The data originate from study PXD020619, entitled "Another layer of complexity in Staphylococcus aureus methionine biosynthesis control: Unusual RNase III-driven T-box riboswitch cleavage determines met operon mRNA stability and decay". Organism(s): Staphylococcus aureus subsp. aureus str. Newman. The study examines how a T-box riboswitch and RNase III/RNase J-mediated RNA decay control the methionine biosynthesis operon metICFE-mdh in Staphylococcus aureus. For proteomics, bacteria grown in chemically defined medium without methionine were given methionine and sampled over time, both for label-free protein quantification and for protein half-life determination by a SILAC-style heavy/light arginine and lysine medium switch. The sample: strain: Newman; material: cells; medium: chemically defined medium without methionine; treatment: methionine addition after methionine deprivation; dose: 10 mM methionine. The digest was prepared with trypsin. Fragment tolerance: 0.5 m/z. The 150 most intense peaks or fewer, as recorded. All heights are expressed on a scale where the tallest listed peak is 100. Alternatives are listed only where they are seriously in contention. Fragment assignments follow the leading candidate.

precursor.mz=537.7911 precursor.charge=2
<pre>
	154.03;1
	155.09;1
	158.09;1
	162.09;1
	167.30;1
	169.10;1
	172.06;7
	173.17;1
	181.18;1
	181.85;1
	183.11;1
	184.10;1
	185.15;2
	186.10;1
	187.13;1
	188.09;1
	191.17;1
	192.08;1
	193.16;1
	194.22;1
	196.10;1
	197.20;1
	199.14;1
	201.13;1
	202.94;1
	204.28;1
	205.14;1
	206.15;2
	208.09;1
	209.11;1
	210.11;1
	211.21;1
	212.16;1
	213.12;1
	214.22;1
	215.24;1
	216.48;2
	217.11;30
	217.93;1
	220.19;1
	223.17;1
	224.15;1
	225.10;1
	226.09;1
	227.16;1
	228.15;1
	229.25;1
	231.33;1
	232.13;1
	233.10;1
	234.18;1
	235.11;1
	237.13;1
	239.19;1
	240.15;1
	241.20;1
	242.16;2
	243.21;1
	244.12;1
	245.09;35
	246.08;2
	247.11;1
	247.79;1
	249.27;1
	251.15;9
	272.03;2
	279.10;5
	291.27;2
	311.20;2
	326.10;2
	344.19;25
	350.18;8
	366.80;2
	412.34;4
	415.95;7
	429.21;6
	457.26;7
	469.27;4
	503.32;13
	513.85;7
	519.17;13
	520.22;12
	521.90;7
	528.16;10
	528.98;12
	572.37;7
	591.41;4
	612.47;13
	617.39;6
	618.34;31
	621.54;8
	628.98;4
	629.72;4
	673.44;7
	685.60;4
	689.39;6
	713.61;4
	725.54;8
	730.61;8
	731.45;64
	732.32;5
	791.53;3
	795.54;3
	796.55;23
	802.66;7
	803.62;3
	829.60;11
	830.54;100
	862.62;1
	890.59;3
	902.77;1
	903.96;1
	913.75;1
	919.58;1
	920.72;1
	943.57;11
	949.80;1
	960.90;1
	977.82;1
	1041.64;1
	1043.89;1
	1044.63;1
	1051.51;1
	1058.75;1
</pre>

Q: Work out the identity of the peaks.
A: y8 (830.54) | y7 (731.45) | b2 (245.09) | y6 (618.34) | a2 (217.11) | b3 (344.19) | y5 (503.32) | precursor-18^2 (528.98) | y9 (943.57) | b4 (457.26) | b5 (572.37) | y8^2 (415.95) | y7 isotope (732.32) | y2 (242.16)

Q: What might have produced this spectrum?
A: {"MLVIDGGFSK(+8)": 0.99}

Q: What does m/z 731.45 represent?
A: m/z 731.45 is identified as y7, representing the last 7 residues (IDGGFSK), charge 1+.